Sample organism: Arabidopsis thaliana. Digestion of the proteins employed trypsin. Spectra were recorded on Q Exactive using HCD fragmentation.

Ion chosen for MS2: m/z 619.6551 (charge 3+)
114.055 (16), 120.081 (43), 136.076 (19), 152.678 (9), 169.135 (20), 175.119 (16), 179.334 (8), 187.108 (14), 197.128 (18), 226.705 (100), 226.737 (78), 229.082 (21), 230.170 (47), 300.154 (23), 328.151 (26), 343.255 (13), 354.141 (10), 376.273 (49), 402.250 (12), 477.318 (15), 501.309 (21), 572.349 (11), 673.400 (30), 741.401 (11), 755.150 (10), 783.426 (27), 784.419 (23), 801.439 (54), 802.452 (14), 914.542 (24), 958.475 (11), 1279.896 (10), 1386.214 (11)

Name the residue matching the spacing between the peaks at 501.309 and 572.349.
The separation is 71.040, consistent with alanine (A) at residue mass 71.037.

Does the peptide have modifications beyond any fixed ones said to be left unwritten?
Modified: yes (acetylation on the N-terminus).

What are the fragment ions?
y1	175.12
y3	402.25
y4	501.31
y5	572.35
y6	673.40
y8	914.54
b1	114.06
b2	229.08
b3	328.15
y7-NH3	784.42
a3	300.15

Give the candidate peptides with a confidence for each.
(ac)-ADVMEQNLLQTAVLNR (0.99)

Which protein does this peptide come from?
Beta-fructofuranosidase, insoluble isoenzyme CWINV6 (CWINV6, Q8W4S6), residues 2 to 17 (not unique: other genes encoding it, 2).